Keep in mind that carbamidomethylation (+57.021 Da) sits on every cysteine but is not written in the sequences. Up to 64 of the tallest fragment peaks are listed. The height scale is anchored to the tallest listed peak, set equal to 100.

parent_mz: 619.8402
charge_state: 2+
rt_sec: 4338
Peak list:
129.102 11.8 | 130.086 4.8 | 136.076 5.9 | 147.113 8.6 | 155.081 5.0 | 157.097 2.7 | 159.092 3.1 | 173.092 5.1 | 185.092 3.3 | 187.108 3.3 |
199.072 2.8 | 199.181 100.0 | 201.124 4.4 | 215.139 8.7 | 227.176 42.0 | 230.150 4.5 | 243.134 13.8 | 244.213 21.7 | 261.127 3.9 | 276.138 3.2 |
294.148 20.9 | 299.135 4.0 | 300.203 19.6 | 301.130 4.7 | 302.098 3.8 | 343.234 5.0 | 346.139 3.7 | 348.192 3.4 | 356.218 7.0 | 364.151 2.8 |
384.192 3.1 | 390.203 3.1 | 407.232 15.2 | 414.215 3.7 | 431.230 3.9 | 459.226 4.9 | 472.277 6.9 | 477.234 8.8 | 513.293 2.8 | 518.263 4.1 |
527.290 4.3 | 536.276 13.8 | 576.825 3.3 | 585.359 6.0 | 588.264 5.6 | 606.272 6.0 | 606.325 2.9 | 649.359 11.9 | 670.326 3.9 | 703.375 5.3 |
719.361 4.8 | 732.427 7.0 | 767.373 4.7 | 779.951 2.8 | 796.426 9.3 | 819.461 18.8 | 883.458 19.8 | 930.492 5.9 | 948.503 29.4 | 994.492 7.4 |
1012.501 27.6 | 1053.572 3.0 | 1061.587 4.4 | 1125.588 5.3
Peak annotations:
m/z 199.181: a2
m/z 227.176: b2
m/z 948.503: y8-CH4SO
m/z 1012.501: y8
m/z 294.148: y2
m/z 883.458: y7
m/z 819.461: y7-CH4SO
m/z 407.232: y3
m/z 243.134: internal-LE
m/z 536.276: y4
m/z 649.359: y5
m/z 129.102: y1-H2O
m/z 796.426: y6
m/z 477.234: internal-LESF
m/z 215.139: internal-LE-CO
m/z 147.113: y1
m/z 994.492: y8-H2O
m/z 732.427: y6-CH4SO
m/z 356.218: b3
m/z 472.277: y4-CH4SO
m/z 585.359: y5-CH4SO
m/z 1125.588: y9
m/z 343.234: y3-CH4SO
m/z 130.086: y1-NH3
m/z 230.150: y2-CH4SO
m/z 1061.587: y9-CH4SO
m/z 518.263: y4-H2O
m/z 261.127: internal-IM(+15.99)
m/z 346.139: internal-ESF-H2O
m/z 348.192: internal-SFL
m/z 276.138: y2-H2O
m/z 390.203: y3-NH3
m/z 364.151: internal-ESF
Sequence: LLESFLEIM(+15.99)K
Reliability: firm, 99%
Modifications: oxidation on M9; Molecular formula: C57H95N11O17S; Precursor error: +2.4 ppm; Bonds covered: 9 of 9; Residues whose order the peaks leave open: none

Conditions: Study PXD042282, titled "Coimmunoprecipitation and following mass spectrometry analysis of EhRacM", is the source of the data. Species sampled: Entamoeba histolytica HM-1:IMSS. The sample: strain: HM-1:IMSS; material: trophozoites; genotype: empty vector (pEhEx-HA mock); treatment: DSP crosslinking; medium: BIS medium; extract: anti-HA co-immunoprecipitation eluate. Proteolytic enzyme: trypsin. Which instrument? Orbitrap Fusion Lumos.